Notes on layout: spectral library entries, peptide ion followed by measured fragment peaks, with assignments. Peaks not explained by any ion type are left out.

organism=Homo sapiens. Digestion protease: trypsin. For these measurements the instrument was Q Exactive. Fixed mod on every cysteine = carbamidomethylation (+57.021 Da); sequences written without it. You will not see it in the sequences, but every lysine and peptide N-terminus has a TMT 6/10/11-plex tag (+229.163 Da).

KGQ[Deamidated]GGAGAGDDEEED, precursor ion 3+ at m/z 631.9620
134.044	344	y1
173.055	55	internal GD
230.170	670	whole tag
231.097	64	internal EE-28
241.081	229	internal EE-18
245.076	555	y2-18
259.092	62	internal EE
288.082	69	internal GDD
387.248	140	b3^2+
415.759	60	b4^2+
444.270	257	b5^2+
479.788	333	b6^2+
508.299	786	b7^2+
543.818	372	b8^2+
572.328	196	b9^2+
587.428	64	b1
629.841	509	b10^2+
678.350	106	b11-18^2+
687.354	999	b11^2+
751.875	127	b12^2+
773.494	48	b3
887.531	68	b5
930.574	71	a6
958.569	58	b6
1015.594	56	b7
Confidence: secure, 98%

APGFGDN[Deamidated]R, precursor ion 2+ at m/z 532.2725
112.087	112	immonium R-17
120.081	153	immonium F
155.081	103	internal PG
157.108	29	y1-18
158.092	189	y1-17
175.119	694	y1
230.170	999	whole tag
272.135	73	y2-18
273.119	107	y2-17
273.212	296	a1
290.145	521	y2
301.207	245	b1
302.149	39	internal PGF
359.169	54	internal PGFG
455.281	126	b3
474.198	110	internal PGFGD
574.354	50	a4
589.225	31	internal PGFGDN[Deamidated]
602.349	35	b4
666.282	30	y6
746.309	35	y7-17
763.335	123	y7
774.393	37	b6
Confidence: secure, 99%

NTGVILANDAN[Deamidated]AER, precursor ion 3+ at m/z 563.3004
112.086	69	immonium R-17
141.065	47	internal TG-18
158.092	159	y1-17
159.076	42	internal TG
175.119	540	y1
187.070	62	internal DA
201.086	66	internal AE
230.076	52	internal ND
230.170	571	whole tag
287.134	48	y2-17
301.113	58	internal AND
344.212	106	b1
358.171	42	y3-17
375.198	336	y3
445.259	115	b2
490.223	88	y4
502.281	689	b3
561.260	216	y5
573.354	471	a4
601.349	999	b4
676.288	69	y6
686.438	88	a5
714.432	364	b5
790.329	142	y7
844.342	44	y8-17
861.366	163	y8
974.450	57	y9
Confidence: secure, 99%

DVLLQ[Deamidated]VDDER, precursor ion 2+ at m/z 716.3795
112.087	86	immonium R-17
158.092	141	y1-17
175.118	521	y1
199.180	28	internal LL-28
213.159	28	internal VL
215.138	39	internal LQ[Deamidated]-28
217.081	58	internal DE-28
227.174	40	internal LL
230.169	313	whole tag
243.133	54	internal LQ[Deamidated]
245.076	41	internal DE
286.150	92	y2-18
287.134	92	y2-17
304.161	999	y2
345.196	552	b1
402.161	33	y3-17
416.269	219	a2
419.187	199	y3
444.264	353	b2
529.353	68	a3
534.215	34	y4
557.348	476	b3
633.283	68	y5
642.437	39	a4
670.432	255	b4
762.325	39	y6
771.481	44	a5
799.473	278	b5
875.408	51	y7
898.543	39	b6
988.492	61	y8
1013.569	51	b7
1087.560	135	y9
1128.593	61	b8
Confidence: secure, 99%

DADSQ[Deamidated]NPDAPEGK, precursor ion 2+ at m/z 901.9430
169.096	36	internal AP
213.087	100	internal PD
230.170	939	whole tag
284.123	103	internal PDA
345.196	443	b1
376.275	195	y1
388.239	136	a2
416.234	192	b2
433.296	533	y2
531.260	942	b3
544.329	70	y3-18
562.340	65	y3
590.299	74	a4
618.290	252	b4
659.391	999	y4
719.339	254	a5
729.323	82	b5-18
730.427	706	y5
747.333	366	b5
833.384	173	a6
843.366	61	b6-18
844.351	72	b6-17
845.456	92	y6
861.375	531	b6
942.508	403	y7
958.427	80	b7
1055.446	51	b8-18
1056.430	49	b8-17
1056.548	71	y8
1073.457	502	b8
1144.493	97	b9
1272.625	78	y10
Confidence: secure, 99%